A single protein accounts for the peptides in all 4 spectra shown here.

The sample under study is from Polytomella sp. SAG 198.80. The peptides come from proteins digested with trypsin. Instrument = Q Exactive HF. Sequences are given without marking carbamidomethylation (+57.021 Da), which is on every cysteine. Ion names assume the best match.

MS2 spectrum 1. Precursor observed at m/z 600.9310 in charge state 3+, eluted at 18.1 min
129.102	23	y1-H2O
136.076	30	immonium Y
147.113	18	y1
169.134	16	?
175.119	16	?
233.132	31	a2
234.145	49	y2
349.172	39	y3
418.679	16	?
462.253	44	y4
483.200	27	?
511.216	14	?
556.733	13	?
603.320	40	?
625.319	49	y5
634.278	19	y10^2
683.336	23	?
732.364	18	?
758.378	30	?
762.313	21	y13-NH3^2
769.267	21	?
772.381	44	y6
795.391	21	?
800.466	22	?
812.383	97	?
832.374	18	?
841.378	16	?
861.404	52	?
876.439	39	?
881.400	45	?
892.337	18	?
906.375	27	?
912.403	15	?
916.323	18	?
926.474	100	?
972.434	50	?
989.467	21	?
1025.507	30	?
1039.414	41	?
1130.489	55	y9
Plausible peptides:
1. M(+15.99)LGSEHNDEFYIDSK (99%)
Likely interfering peptide: VLQEGNVWEK, 2+, precursor 601.31. Ions: y6 732.364, y7 861.404, b8 926.474, y8 989.467

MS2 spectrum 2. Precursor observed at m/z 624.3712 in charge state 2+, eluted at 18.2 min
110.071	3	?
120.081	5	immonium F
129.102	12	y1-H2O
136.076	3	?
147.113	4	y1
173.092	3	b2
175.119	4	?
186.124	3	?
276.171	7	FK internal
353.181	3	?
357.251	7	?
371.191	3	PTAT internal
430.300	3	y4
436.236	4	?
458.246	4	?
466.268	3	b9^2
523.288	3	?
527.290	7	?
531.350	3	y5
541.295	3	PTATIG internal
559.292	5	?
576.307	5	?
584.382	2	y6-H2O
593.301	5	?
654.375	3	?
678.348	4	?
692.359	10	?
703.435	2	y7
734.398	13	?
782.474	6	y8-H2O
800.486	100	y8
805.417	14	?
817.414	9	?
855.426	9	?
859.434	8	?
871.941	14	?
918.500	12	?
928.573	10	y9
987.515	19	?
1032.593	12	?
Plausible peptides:
1. TAFKPTATIGIK (99%)

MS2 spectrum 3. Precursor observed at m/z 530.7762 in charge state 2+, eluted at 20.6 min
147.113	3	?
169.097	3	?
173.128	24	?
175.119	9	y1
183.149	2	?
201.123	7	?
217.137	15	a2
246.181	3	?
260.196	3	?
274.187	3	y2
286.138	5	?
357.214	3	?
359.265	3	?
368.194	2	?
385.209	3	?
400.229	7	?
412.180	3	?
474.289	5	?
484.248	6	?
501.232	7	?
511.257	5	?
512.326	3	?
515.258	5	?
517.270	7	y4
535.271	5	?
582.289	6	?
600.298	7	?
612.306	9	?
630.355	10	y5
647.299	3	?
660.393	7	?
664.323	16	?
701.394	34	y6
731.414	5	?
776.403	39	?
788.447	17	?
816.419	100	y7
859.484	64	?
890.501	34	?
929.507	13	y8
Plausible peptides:
1. MIDAINEVR (99%)
Likely interfering peptide: SIAGASVDVIK, 2+, precursor 530.31. Ions: y1 147.113, b2 201.123, y2 260.196, y3 359.265, y4 474.289, y6 660.393, y8 788.447, y9 859.484

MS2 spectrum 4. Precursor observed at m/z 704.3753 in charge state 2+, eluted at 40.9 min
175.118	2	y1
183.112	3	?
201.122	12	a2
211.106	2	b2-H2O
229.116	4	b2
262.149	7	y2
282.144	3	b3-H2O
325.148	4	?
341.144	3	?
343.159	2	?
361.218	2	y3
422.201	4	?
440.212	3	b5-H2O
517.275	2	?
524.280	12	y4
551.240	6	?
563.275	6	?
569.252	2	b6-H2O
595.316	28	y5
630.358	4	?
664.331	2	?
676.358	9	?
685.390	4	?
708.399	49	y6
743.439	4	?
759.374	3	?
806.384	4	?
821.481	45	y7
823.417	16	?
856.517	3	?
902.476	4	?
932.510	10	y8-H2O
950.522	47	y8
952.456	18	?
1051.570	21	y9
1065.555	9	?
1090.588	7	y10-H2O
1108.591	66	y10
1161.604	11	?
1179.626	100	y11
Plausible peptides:
1. EVAGTEILAYVSR (99%)

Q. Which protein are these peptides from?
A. Chorismate synthase (PPAR00522_LOCUS17488, A0A7S0VEP0, Polytomella parva).

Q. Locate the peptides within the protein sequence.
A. EVAGTEILAYVSR (175-187), MIDAINEVR (221-229), MLGSEHNDEFYIDSK (286-300), TAFKPTATIGIK (328-339).

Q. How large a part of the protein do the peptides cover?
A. 12% coverage, from 49 of 401 residues.